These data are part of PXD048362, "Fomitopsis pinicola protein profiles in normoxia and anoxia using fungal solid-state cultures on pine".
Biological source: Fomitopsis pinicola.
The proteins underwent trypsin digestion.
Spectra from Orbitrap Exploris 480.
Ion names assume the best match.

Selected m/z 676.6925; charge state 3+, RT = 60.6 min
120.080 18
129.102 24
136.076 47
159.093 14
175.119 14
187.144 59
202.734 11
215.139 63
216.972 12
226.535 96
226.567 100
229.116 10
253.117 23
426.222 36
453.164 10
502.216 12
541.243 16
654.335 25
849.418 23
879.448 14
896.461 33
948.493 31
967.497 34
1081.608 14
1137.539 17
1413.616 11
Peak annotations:
ion	m/z
y(1)	175.119
y(3)	426.222
y(4)	541.243
y(5)	654.335
b(9)	849.418
y(7)	896.461
b(10)	948.493
y(8)	967.497
Likeliest peptide: SGPQTGHIAVIAEIIDHNR
ID confidence: 90%
Error: +0.4 ppm | Explained intensity: 28% | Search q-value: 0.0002 | Protein match: Uncharacterized protein (FOMPIDRAFT_1139037, S8G6N1) | Measured neutral mass: 2027.056 Da